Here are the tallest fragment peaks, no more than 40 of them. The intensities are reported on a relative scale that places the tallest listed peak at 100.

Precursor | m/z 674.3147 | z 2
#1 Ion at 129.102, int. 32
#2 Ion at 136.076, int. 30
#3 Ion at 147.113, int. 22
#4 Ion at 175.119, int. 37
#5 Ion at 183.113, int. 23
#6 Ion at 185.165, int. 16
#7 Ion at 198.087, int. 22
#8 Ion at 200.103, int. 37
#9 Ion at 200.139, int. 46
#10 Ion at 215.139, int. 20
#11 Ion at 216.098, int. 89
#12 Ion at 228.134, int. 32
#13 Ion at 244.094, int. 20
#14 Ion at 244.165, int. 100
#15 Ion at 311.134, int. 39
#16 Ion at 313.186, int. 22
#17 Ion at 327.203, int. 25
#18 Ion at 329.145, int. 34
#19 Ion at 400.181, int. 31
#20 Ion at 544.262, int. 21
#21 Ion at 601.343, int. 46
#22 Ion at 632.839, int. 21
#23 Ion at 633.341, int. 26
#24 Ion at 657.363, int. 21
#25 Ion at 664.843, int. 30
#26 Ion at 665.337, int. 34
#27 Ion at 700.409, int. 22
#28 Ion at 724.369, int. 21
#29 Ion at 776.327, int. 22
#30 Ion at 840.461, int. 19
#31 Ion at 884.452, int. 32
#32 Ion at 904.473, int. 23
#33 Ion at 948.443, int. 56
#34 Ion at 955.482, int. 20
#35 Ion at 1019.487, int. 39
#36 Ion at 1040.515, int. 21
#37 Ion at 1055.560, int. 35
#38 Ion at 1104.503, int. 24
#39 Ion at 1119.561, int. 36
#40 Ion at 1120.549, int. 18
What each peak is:
147.113 y_1 +K
244.165 y_2 +P
657.363 y_6
948.443 y_9 +GSM(+15.99)
1019.487 y_10 +A
329.145 b_3 +(+42.01)-ASQ
400.181 b_4 +A
129.102 y_1-H2O
884.452 y_9-CH4SO
955.482 y_10-CH4SO
311.134 b_3-H2O
198.087 int(AGS-H2O)
216.098 int(AGS)
Top hit: (+42.01)-ASQAGSM(+15.99)LGQDPK
Assignment confidence: confident, 99%
Modified residues: acetylation on the N-terminus and oxidation on M7 | Bond coverage: 5 of 12 | Measured neutral mass: 1346.615 Da | Stretches of unproven order: A1-Q3, G5-M7, L8-D11

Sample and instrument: For digestion, trypsin was used. Tandem mass spectra were obtained by HCD.